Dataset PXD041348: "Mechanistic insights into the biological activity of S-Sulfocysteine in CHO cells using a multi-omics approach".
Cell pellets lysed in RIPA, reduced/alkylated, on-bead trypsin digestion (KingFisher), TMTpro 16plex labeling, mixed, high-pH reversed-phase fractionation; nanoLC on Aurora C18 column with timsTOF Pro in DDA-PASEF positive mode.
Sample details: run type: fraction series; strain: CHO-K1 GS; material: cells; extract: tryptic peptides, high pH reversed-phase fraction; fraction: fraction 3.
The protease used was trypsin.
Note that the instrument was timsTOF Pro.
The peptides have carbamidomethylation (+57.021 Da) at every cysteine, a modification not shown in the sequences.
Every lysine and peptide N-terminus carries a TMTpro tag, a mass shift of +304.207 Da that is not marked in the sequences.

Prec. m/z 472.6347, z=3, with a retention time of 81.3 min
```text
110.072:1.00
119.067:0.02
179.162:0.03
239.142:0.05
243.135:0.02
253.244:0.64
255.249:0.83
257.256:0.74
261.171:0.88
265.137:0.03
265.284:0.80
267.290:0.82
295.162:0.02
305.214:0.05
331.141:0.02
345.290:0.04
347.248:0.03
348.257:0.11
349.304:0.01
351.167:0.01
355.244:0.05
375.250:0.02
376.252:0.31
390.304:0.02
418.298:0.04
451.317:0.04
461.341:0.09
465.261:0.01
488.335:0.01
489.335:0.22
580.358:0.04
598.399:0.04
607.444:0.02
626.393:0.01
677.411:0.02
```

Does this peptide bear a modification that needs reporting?
Nope.

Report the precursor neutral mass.
It comes to 1414.882 Da, via (m/z − 1.00728) × 3.

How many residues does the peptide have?
Number of residues: 7.

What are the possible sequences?
ALHIPEK (confidence 98%)

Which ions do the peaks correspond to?
imm(H) = 110.072; b1 = 376.252; b2 = 489.335; a1 = 348.257; a2 = 461.341; intact tag = 305.214; a3 = 598.399; y2 = 580.358; y1 = 451.317; y3 = 677.411; b3 = 626.393